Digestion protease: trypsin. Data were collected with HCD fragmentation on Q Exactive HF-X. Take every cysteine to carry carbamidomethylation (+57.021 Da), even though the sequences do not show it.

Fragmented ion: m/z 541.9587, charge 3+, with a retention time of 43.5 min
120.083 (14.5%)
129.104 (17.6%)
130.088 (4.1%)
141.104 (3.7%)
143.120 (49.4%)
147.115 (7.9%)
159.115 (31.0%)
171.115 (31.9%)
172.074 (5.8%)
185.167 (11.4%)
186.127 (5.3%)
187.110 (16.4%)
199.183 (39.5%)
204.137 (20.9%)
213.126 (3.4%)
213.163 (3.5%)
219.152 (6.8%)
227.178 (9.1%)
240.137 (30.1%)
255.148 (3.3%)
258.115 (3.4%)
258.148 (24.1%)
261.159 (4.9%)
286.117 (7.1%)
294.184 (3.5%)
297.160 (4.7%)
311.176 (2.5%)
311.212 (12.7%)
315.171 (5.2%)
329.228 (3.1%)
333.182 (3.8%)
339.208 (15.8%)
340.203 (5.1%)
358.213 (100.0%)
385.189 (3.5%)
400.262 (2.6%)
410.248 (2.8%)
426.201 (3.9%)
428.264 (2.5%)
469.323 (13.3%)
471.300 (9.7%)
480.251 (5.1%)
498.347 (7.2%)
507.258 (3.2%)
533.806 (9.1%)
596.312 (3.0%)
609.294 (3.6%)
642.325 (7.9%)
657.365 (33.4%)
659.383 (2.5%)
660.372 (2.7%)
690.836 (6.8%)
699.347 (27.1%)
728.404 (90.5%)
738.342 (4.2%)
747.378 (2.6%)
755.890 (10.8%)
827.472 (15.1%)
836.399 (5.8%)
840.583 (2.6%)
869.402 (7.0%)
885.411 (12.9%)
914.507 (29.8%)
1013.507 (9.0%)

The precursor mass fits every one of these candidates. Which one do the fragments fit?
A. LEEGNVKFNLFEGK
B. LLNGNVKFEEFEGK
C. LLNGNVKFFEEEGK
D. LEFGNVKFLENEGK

LLNGNVKFEEFEGK (B).

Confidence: 0.99
Annotated peaks: 120.083: Imm-F | 129.104: y1-H2O | 130.088: y1-NH3 | 147.115: y1 | 186.127: y2-H2O | 187.110: y2-NH3 | 199.183: a2 | 204.137: y2 | 227.178: b2 | 286.117: int NGN | 315.171: y3-H2O | 333.182: y3 | 385.189: int NGNV | 480.251: y4 | 507.258: y8^2 | 609.294: y5 | 642.325: y11^2 | 690.836: y12-NH3^2 | 699.347: y12^2 | 738.342: y6 | 747.378: y13-NH3^2 | 755.890: y13^2 | 885.411: y7 | 1013.507: y8
Further peaks fit a co-eluting peptide: GLSVADALPGGK, 2+, precursor 542.81. Ions: 171.115: b2 | 258.148: b3 | 261.159: y3 | 358.213: y4 | 471.300: y5 | 657.365: y7 | 728.404: y8 | 827.472: y9 | 914.507: y10